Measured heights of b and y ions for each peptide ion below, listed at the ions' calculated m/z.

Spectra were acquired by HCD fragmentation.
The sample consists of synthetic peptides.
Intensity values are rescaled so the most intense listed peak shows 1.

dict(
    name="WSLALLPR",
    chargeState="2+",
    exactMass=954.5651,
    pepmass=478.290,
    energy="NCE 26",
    ions=[(175.119, 0.03, "y1"), (272.172, 0.31, "y2"), (274.119, 0.32, "b2"), (341.734, 0.04, "y6 2+"), (385.256, 0.42, "y3"), (387.203, 0.05, "b3"), (458.240, 0.06, "b4"), (498.340, 0.58, "y4"), (569.377, 0.95, "y5"), (571.324, 0.02, "b5"), (682.461, 1.00, "y6"), (769.493, 0.78, "y7")]
)

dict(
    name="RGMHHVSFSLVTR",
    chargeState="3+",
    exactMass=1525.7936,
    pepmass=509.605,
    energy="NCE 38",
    ions=[(173.089, 0.02, "b3 2+"), (175.119, 0.19, "y1"), (241.618, 0.01, "b4 2+"), (276.167, 0.03, "y2"), (310.148, 0.30, "b5 2+"), (345.170, 0.05, "b3"), (359.682, 0.05, "b6 2+"), (375.235, 0.05, "y3"), (403.198, 0.05, "b7 2+"), (482.229, 1.00, "b4"), (488.319, 0.04, "y4"), (520.248, 0.02, "b9 2+"), (523.293, 0.02, "y9 2+"), (575.351, 0.11, "y5"), (619.288, 0.17, "b5"), (722.420, 0.11, "y6"), (809.452, 0.54, "y7"), (908.520, 0.18, "y8"), (1045.579, 0.01, "y9")]
)

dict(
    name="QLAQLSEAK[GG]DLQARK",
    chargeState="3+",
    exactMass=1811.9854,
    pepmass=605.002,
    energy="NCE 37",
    ions=[(147.113, 0.14, "y1"), (242.150, 0.17, "b2"), (303.214, 0.13, "y2"), (313.187, 0.28, "b3"), (374.251, 0.28, "y3"), (486.783, 0.10, "y7 2+"), (502.310, 0.48, "y4"), (522.301, 0.27, "y8 2+"), (586.823, 0.08, "y9 2+"), (615.394, 0.61, "y5"), (630.339, 0.31, "y10 2+"), (686.881, 0.18, "y11 2+"), (730.421, 1.00, "y6"), (786.429, 0.07, "y13 2+"), (972.559, 0.43, "y7"), (1043.596, 0.40, "y8"), (1172.638, 0.17, "y9"), (1259.670, 0.36, "y10"), (1372.754, 0.11, "y11")]
)

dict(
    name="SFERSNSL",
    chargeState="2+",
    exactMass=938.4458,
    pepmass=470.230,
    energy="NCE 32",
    ions=[(132.102, 0.30, "y1"), (219.134, 0.20, "y2"), (235.108, 0.17, "b2"), (361.167, 0.04, "b6 2+"), (520.251, 0.09, "b4"), (576.310, 0.16, "y5"), (607.283, 0.10, "b5"), (705.353, 1.00, "y6"), (721.326, 0.40, "b6"), (808.358, 0.32, "b7"), (852.421, 0.09, "y7")]
)

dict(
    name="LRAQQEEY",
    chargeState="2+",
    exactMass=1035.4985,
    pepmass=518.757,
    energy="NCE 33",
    ions=[(182.081, 1.00, "y1"), (235.148, 0.04, "b4 2+"), (270.192, 0.17, "b2"), (299.177, 0.09, "b5 2+"), (311.124, 0.03, "y2"), (341.230, 0.07, "b3"), (363.698, 0.10, "b6 2+"), (440.166, 0.02, "y3"), (469.288, 0.49, "b4"), (597.347, 0.62, "b5"), (726.389, 0.92, "b6"), (855.432, 0.81, "b7"), (923.422, 0.02, "y7")]
)

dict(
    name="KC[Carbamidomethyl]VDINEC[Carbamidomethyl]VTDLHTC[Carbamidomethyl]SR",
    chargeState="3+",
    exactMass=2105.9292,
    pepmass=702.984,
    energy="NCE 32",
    ions=[(175.119, 0.08, "y1"), (262.151, 0.06, "y2"), (289.133, 0.17, "b2"), (330.648, 0.36, "y5 2+"), (387.190, 0.39, "y6 2+"), (388.201, 0.17, "b3"), (422.182, 0.19, "y3"), (430.203, 0.11, "b7 2+"), (444.703, 0.06, "y7 2+"), (495.227, 0.22, "y8 2+"), (503.228, 0.17, "b4"), (523.229, 0.83, "y4"), (544.761, 0.06, "y9 2+"), (610.276, 0.06, "b10 2+"), (616.312, 0.33, "b5"), (624.777, 0.17, "y10 2+"), (660.288, 1.00, "y5"), (689.298, 0.17, "y11 2+"), (730.355, 0.14, "b6"), (746.319, 0.31, "y12 2+"), (773.372, 0.56, "y6"), (802.861, 0.22, "y13 2+"), (859.398, 0.31, "b7"), (860.375, 0.36, "y14 2+"), (888.399, 0.47, "y7"), (909.909, 0.28, "y15 2+"), (989.447, 0.97, "y8"), (989.924, 0.33, "y16 2+"), (1019.428, 0.19, "b8"), (1088.515, 0.28, "y9"), (1118.497, 0.08, "b9"), (1248.546, 0.17, "y10"), (1334.572, 0.17, "b11")]
)

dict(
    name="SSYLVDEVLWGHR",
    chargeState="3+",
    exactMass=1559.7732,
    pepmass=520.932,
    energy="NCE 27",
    ions=[(175.071, 0.37, "b2"), (175.119, 0.10, "y1"), (278.143, 0.05, "y4 2+"), (312.178, 0.09, "y2"), (334.685, 0.08, "y5 2+"), (338.135, 0.14, "b3"), (369.199, 0.38, "y3"), (448.741, 0.09, "y7 2+"), (506.254, 0.26, "y8 2+"), (555.279, 0.51, "y4"), (555.788, 1.00, "y9 2+"), (612.330, 0.75, "y10 2+"), (668.363, 0.40, "y5"), (693.862, 0.72, "y11 2+"), (737.378, 0.21, "y12 2+"), (767.431, 0.11, "y6"), (794.357, 0.05, "b7"), (896.474, 0.10, "y7"), (1011.501, 0.23, "y8"), (1110.569, 0.19, "y9")]
)

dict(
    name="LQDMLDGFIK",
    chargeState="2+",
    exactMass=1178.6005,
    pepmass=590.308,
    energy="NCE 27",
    ions=[(147.113, 0.05, "y1"), (242.150, 0.35, "b2"), (260.197, 0.03, "y2"), (357.177, 0.13, "b3"), (407.265, 0.01, "y3"), (412.223, 0.02, "y7 2+"), (464.287, 0.11, "y4"), (488.217, 0.02, "b4"), (533.766, 0.07, "y9 2+"), (579.314, 0.14, "y5"), (692.398, 0.14, "y6"), (823.438, 0.17, "y7"), (920.418, 0.03, "b8"), (938.465, 1.00, "y8"), (1066.524, 0.08, "y9")]
)

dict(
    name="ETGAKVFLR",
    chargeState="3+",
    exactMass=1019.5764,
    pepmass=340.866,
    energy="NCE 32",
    ions=[(175.119, 0.35, "y1"), (218.139, 0.02, "y3 2+"), (288.203, 0.38, "y2"), (331.721, 0.17, "y5 2+"), (367.240, 0.07, "y6 2+"), (395.750, 0.28, "y7 2+"), (435.271, 1.00, "y3"), (446.274, 0.06, "y8 2+"), (534.340, 1.00, "y4"), (662.435, 0.20, "y5"), (733.472, 0.02, "y6"), (790.493, 0.02, "y7")]
)

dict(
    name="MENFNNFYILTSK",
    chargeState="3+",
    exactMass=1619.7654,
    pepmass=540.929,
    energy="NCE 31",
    ions=[(147.113, 0.16, "y1"), (224.642, 0.03, "y4 2+"), (234.145, 0.14, "y2"), (261.090, 0.31, "b2"), (281.184, 0.03, "y5 2+"), (335.193, 0.54, "y3"), (375.133, 0.49, "b3"), (448.277, 0.90, "y4"), (522.202, 0.32, "b4"), (561.361, 0.92, "y5"), (636.245, 0.27, "b5"), (724.424, 1.00, "y6"), (750.288, 0.58, "b6"), (871.492, 0.12, "y7"), (897.356, 0.24, "b7"), (1060.419, 0.03, "b8")]
)

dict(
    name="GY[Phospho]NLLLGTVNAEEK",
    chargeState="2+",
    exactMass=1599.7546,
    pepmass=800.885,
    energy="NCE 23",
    ions=[(147.113, 0.02, "y1"), (276.155, 0.04, "y2"), (301.058, 0.05, "b2"), (405.198, 0.02, "y3"), (415.101, 0.29, "b3"), (476.235, 0.03, "y4"), (528.185, 0.41, "b4"), (590.278, 0.10, "y5"), (641.269, 0.39, "b5"), (689.346, 0.08, "y6"), (754.354, 0.31, "b6"), (790.394, 0.09, "y7"), (811.375, 0.04, "b7"), (847.416, 1.00, "y8"), (912.423, 0.03, "b8"), (960.500, 0.74, "y9"), (1011.491, 0.01, "b9"), (1073.584, 0.38, "y10"), (1125.534, 0.01, "b10"), (1186.668, 0.05, "y11"), (1196.571, 0.01, "b11"), (1300.711, 0.02, "y12"), (1325.614, 0.01, "b12")]
)

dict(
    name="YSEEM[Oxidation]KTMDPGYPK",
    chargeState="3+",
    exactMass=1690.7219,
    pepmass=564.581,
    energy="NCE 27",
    ions=[(147.113, 0.04, "y1"), (244.166, 0.36, "y2"), (251.103, 0.21, "b2"), (281.155, 0.11, "y5 2+"), (338.669, 0.03, "y6 2+"), (407.229, 0.01, "y3"), (443.187, 0.01, "b7 2+"), (464.250, 0.04, "y4"), (509.188, 0.01, "b4"), (518.760, 0.01, "y9 2+"), (561.303, 1.00, "y5"), (566.220, 0.11, "b9 2+"), (592.278, 0.09, "y10 2+"), (643.257, 0.03, "b11 2+"), (656.799, 0.10, "y11 2+"), (676.330, 0.10, "y6"), (721.321, 0.39, "y12 2+"), (764.837, 0.70, "y13 2+"), (807.371, 0.08, "y7"), (885.366, 0.03, "b7"), (908.418, 0.10, "y8"), (1036.513, 0.04, "y9"), (1131.433, 0.02, "b9"), (1285.508, 0.05, "b11")]
)

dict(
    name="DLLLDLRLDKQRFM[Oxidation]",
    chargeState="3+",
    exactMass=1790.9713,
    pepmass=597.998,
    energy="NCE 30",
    ions=[(229.118, 0.51, "b2"), (342.202, 0.16, "b3"), (363.192, 0.02, "y5 2+"), (555.298, 0.02, "y8 2+"), (597.281, 0.02, "y4"), (611.840, 0.41, "y9 2+"), (662.385, 0.01, "b11 2+"), (669.353, 0.47, "y10 2+"), (725.376, 0.05, "y5"), (725.895, 0.98, "y11 2+"), (782.437, 1.00, "y12 2+"), (839.499, 0.03, "b7")]
)

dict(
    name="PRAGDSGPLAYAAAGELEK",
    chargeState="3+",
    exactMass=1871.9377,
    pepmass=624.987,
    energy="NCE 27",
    ions=[(147.113, 0.05, "y1"), (254.161, 0.03, "b2"), (276.155, 0.05, "y2"), (321.154, 0.04, "b7 2+"), (325.198, 0.01, "b3"), (359.193, 0.01, "y7 2+"), (369.680, 0.50, "b8 2+"), (389.239, 0.09, "y3"), (394.711, 0.02, "y8 2+"), (426.222, 0.47, "b9 2+"), (461.741, 0.73, "b10 2+"), (476.243, 0.09, "y9 2+"), (497.247, 0.13, "b5"), (518.282, 0.04, "y4"), (543.272, 0.38, "b11 2+"), (575.304, 0.44, "y5"), (578.791, 0.30, "b12 2+"), (584.279, 0.01, "b6"), (614.309, 0.12, "b13 2+"), (616.830, 0.06, "y12 2+"), (641.300, 0.54, "b7"), (646.341, 0.58, "y6"), (649.828, 0.03, "b14 2+"), (678.339, 0.02, "b15 2+"), (717.378, 1.00, "y7"), (742.860, 0.02, "b16 2+"), (788.415, 0.89, "y8"), (851.437, 0.32, "b9"), (863.923, 0.01, "b18 2+"), (922.474, 0.68, "b10"), (951.478, 0.67, "y9"), (1022.515, 0.30, "y10"), (1085.537, 0.09, "b11"), (1135.599, 0.05, "y11"), (1156.575, 0.01, "b12")]
)